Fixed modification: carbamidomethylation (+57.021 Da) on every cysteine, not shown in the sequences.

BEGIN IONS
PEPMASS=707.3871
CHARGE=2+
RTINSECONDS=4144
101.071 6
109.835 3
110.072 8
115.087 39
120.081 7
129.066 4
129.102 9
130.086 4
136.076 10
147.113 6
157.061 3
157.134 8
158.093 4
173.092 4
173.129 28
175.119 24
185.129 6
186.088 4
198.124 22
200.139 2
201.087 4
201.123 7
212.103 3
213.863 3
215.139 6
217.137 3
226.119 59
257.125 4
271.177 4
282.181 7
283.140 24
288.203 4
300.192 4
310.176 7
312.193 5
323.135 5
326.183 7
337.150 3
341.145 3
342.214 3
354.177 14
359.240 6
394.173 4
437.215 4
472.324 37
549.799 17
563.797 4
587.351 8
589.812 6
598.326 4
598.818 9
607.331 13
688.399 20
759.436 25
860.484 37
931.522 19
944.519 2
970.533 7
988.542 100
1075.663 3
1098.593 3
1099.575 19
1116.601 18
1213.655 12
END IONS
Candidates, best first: {"SLPQGATATDLALR": "almost certain, 99%"}
PTMs: none; Precursor mass error: -1.9 ppm; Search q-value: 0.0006; Protein match: Aconitate hydratase A (acnA, P63433); Position in protein: 257-270; Observed mass: 1412.760 Da; Termini: one end was not made by the enzyme
Fragment annotation:
988.54: y10
226.12: int PQ
472.32: y4
860.48: y8
173.13: a2
759.44: y7
283.14: int PQG
175.12: y1
198.12: int PQ-CO
688.40: y6
1099.58: y11-NH3
931.52: y9
1116.60: y11
549.80: y11-H2O++
354.18: int PQGA
607.33: y12++
1213.66: y12
598.82: y12-NH3++
157.13: int LA-CO
587.35: y5
970.53: y10-H2O
201.12: b2
359.24: y3
185.13: int LA
101.07: Imm-Q
186.09: int QG
257.13: int QGA
288.20: y2
271.18: y2-NH3
598.33: y12-H2O++
158.09: y1-NH3
173.09: int AT
129.07: int GA
1098.59: y11-H2O
342.21: y3-NH3

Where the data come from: Sample from Staphylococcus aureus. Sample details: strain: SA191REV (sequence type 239); material: cells; medium: LB. Proteolytic enzyme: trypsin. Mass spectrometer used: Q Exactive HF.